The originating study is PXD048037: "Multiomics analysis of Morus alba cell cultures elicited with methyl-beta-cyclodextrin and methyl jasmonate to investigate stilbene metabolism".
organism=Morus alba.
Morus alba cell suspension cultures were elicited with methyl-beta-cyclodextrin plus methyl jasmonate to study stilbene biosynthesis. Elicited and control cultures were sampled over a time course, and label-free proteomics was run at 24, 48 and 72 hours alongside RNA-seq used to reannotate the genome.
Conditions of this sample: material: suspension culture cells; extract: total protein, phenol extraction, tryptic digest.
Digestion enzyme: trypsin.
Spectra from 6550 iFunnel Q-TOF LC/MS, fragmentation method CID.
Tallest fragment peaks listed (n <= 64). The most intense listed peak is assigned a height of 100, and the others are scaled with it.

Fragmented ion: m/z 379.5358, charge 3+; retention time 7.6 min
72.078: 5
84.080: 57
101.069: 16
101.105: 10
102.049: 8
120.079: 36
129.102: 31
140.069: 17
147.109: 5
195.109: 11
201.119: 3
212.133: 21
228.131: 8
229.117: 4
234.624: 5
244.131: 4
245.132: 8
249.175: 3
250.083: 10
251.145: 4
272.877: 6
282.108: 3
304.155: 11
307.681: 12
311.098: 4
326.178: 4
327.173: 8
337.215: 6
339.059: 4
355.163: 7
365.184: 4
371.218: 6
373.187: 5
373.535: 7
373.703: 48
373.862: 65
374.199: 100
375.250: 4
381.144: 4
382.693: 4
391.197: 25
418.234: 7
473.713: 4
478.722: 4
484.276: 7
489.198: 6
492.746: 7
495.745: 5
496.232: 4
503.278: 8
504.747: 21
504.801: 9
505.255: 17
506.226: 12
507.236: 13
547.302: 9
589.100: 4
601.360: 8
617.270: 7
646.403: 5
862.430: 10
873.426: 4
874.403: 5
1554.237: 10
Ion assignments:
y_4 503.278
y_6(2+) 373.703
y_8(2+) 504.747
b_3 391.197
b_4 506.226
b_7 862.430
b_8(2+) 495.745
y_1-H2O 129.102
y_5-NH3(2+) 307.681
y_6-NH3(2+) 365.184
y_8-NH3(2+) 496.232
b_3-H2O 373.187
b_4-NH3 489.198
a_1 101.105
parent-H2O(3+) 373.535
parent-NH3(3+) 373.862
immonium V 72.078
immonium K-NH3 84.080
immonium Q 101.069
immonium F 120.079
Possible sequences:
* KFDDKEVQK 98%
Chemical formula: C50H81N13O17 | Calculated monoisotopic mass: 1135.5873 Da | Precursor mass error: -1.6 ppm | Matched intensity: 49% | Backbone bonds with an ion: 6 of 8 | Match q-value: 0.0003 | From protein: Luminal-binding protein 5 (L484_007819, W9RWI9) | Precursor neutral mass: 1135.586 Da